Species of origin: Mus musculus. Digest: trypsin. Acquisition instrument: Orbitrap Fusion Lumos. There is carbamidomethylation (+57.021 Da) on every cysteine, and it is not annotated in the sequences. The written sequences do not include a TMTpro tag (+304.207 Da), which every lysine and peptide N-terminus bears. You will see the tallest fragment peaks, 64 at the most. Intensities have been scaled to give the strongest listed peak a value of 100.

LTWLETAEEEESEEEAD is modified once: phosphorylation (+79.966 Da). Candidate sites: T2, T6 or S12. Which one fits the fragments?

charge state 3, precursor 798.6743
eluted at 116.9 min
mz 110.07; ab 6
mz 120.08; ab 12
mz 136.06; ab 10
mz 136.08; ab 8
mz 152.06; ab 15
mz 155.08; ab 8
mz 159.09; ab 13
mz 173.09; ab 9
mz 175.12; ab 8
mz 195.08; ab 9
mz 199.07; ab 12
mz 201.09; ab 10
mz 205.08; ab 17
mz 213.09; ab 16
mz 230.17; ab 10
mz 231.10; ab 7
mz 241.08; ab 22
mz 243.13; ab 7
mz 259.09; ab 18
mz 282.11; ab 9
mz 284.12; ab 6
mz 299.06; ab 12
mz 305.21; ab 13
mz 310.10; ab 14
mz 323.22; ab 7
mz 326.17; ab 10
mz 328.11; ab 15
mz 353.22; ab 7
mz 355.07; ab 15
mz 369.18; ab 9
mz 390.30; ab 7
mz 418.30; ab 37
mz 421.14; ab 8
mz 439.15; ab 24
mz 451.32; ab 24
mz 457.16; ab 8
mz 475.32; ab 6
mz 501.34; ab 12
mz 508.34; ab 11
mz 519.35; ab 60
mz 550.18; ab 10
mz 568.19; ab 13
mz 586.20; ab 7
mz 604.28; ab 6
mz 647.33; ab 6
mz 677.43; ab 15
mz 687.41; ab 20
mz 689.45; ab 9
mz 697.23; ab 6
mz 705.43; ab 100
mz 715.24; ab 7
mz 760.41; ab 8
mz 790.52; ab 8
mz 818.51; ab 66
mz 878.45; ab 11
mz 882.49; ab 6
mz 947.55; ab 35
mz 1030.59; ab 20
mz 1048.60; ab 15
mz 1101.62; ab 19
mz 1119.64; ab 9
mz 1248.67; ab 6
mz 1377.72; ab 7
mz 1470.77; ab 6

The site turns out to be S12: LTWLETAEEEES[+79.9663]EEEAD. The signal assigned to b6 at 1048.60, b7 at 1119.64 and b9 at 1377.72 is compatible with S12 and not with T6. Putting the modification on S12 matches b2 at 519.35, b3 at 705.43 and b4 at 818.51; putting it on T2 does not.

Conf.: 0.99
Marked peaks:
- y2, 205.08
- b1, 418.30
- b2, 519.35
- b3, 705.43
- b4, 818.51
- b5, 947.55
- b6, 1048.60
- b7, 1119.64
- b8, 1248.67
- b9, 1377.72
- b2-18, 501.34
- b3-18, 687.41
- b6-18, 1030.59
- b7-18, 1101.62
- a1, 390.30
- a3, 677.43
- a4, 790.52
- internal-TA-18, 155.08
- internal-TA, 173.09
- internal-AE, 201.09
- internal-ET-18, 213.09
- internal-ET, 231.10
- internal-EE-18, 241.08
- internal-LE, 243.13
- internal-EE, 259.09
- Imm-W, 159.09
- cleaved tag, 305.21